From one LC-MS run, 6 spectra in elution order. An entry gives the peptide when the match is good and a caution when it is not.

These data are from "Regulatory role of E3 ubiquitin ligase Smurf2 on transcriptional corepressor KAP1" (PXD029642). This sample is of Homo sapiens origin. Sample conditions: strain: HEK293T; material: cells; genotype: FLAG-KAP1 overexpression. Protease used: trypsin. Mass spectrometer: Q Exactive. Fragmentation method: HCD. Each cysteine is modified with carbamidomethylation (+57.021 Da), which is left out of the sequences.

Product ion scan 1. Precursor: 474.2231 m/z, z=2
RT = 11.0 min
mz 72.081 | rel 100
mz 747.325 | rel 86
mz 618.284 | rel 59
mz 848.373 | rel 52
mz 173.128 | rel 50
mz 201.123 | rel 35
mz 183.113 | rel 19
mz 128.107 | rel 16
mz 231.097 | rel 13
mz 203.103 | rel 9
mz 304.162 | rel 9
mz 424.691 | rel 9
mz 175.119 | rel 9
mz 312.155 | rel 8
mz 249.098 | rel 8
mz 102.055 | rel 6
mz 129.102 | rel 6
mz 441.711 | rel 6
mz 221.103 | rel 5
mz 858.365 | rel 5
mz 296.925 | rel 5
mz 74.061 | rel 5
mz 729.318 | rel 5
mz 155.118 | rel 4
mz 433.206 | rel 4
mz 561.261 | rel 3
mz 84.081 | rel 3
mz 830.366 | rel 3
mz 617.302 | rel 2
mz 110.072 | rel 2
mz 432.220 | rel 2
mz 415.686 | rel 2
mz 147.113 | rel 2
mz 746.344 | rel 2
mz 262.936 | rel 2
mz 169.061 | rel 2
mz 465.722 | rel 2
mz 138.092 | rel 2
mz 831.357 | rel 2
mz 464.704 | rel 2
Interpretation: VTEGQQ(deam)ER
Estimated probability: 60%
Lower-ranked matches: VTEGQ(deam)QER (confidence 40%)
Organism: Homo sapiens
Assignments (top candidate): {"72.081": "immonium V", "74.061": "immonium T", "102.055": "immonium E", "173.128": "a(2)+", "175.119": "y(1)+", "183.113": "b(2)-H2O+", "201.123": "b(2)+", "203.103": "int TE-CO", "231.097": "int TE", "304.162": "y(2)+", "312.155": "b(3)-H2O+", "415.686": "y(7)-H2O++", "424.691": "y(7)++", "433.206": "y(3)+", "561.261": "y(4)+", "618.284": "y(5)+", "729.318": "y(6)-H2O+", "747.325": "y(6)+", "830.366": "y(7)-H2O+", "848.373": "y(7)+"}

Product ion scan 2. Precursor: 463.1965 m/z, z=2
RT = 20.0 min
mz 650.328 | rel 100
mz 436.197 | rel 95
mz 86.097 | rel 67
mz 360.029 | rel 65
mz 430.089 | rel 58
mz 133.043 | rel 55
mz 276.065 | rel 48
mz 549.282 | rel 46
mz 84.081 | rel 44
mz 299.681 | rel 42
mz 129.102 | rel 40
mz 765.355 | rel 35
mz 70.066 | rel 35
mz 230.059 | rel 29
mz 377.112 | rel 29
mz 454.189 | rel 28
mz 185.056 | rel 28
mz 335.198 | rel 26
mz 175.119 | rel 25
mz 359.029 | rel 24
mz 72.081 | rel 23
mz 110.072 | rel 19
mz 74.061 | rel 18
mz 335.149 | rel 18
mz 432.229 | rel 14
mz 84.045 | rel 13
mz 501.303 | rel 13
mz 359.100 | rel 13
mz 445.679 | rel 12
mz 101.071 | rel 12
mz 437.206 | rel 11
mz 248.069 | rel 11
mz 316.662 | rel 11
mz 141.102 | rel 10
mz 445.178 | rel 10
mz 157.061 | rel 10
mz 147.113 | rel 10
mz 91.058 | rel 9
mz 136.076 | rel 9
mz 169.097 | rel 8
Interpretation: CDTLTCR
Estimated probability: 99%
Formula: C34H60N12O14S2 | Bonds covered: 6 of 6 | Organism: Homo sapiens
Assignments: {"74.061": "immonium T", "86.097": "immonium L/I", "133.043": "a(1)+", "175.119": "y(1)+", "248.069": "a(2)+", "276.065": "b(2)+", "316.662": "y(5)-H2O++", "335.149": "y(2)+", "359.100": "b(3)-H2O+", "377.112": "b(3)+", "436.197": "y(3)+", "454.189": "precursor-H2O++", "549.282": "y(4)+", "650.328": "y(5)+", "765.355": "y(6)+"}

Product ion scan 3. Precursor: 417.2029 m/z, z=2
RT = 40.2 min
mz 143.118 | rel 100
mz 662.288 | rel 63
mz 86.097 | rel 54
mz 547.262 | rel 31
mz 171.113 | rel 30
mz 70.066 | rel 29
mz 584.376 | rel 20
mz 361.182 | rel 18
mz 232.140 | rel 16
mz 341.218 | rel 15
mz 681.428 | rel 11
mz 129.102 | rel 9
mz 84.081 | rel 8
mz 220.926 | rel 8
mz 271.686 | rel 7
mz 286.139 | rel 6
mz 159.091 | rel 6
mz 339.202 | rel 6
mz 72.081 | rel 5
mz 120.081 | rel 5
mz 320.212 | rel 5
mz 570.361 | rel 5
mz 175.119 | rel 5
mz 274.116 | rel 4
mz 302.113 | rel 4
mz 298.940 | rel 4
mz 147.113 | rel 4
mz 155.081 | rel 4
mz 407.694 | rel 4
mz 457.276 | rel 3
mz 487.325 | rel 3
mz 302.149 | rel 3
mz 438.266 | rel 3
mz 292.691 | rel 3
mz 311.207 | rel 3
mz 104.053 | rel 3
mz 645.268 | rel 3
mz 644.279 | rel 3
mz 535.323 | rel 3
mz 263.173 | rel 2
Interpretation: GLDWEGR via the M+1 peak
Estimated probability: 98%
Formula: C36H53N11O12 | Bonds covered: 5 of 6 | Organism: Homo sapiens
Assignments: {"86.097": "immonium L/I", "143.118": "a(2)+", "159.091": "immonium W", "171.113": "b(2)+", "175.119": "y(1)+", "232.140": "y(2)+", "274.116": "int DW-CO", "286.139": "b(3)+", "302.113": "int DW", "361.182": "y(3)+", "407.694": "precursor-H2O++", "547.262": "y(4)+", "644.279": "y(5)-H2O+", "645.268": "y(5)-NH3+", "662.288": "y(5)+"}

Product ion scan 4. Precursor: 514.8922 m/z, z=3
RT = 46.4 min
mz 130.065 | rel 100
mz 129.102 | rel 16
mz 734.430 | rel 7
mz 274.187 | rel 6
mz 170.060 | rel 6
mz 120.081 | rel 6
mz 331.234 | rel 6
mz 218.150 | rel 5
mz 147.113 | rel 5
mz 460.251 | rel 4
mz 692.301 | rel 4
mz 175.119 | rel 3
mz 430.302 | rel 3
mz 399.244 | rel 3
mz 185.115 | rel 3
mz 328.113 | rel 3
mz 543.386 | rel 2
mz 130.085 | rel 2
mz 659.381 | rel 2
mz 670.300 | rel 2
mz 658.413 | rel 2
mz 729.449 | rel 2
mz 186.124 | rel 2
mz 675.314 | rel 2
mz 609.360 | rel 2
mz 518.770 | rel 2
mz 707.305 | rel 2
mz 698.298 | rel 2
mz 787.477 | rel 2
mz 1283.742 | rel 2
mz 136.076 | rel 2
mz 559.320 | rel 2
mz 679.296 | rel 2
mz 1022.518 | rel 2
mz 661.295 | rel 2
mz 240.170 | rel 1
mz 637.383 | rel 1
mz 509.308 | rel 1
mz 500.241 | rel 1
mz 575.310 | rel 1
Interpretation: WKDSDEADLVLAK with an iron(III) ion in place of three protons (+52.911 Da) (unlocalised)
Estimated probability: 40%
Assignments: {"129.102": "y(1)-H2O+", "130.085": "y(1)-NH3+", "147.113": "y(1)+", "218.150": "y(2)+", "331.234": "y(3)+", "430.302": "y(4)+", "543.386": "y(5)+", "658.413": "y(6)+", "729.449": "y(7)+"}

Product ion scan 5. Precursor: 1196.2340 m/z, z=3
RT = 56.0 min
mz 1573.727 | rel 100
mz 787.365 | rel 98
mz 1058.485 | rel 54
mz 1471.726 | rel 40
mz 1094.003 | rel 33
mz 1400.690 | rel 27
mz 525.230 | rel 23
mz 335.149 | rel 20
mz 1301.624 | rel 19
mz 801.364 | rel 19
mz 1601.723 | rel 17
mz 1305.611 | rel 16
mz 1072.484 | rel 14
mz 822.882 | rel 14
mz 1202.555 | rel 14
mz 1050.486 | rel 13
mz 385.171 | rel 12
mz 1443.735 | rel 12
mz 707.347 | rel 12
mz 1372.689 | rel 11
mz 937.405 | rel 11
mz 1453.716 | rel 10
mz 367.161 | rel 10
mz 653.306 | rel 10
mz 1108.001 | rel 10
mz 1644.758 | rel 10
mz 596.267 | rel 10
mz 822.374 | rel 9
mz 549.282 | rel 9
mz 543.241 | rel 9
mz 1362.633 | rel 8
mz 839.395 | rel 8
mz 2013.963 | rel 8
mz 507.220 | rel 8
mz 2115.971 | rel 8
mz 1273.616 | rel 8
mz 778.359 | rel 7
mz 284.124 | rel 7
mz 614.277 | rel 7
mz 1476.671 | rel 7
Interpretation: unassigned

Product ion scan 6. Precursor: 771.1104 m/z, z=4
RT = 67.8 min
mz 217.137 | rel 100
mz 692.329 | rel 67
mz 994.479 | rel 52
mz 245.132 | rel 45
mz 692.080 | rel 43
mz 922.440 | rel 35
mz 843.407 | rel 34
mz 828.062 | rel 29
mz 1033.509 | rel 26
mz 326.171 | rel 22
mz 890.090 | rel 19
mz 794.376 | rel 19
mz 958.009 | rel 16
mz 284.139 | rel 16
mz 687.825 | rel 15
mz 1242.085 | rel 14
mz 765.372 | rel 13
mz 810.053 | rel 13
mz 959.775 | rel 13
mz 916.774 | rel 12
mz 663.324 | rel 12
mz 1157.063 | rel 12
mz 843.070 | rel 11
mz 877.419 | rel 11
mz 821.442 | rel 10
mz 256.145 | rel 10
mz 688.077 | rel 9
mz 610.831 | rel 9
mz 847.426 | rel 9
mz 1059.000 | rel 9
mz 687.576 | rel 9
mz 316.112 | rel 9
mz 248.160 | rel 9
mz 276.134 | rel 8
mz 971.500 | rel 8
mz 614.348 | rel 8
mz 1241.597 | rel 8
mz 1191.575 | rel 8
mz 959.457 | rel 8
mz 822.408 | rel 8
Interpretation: GEEPWTSFAGHTCLEENWKAEDFLVK via the M+1 peak
Estimated probability: 55%
Assignments: {"316.112": "b(3)+", "692.080": "y(23)++++", "692.329": "y(23)++++ 13C", "765.372": "y(19)+++", "794.376": "y(20)+++", "821.442": "y(7)+", "828.062": "y(21)+++", "890.090": "y(22)+++", "922.440": "y(23)+++", "1241.597": "y(21)++"}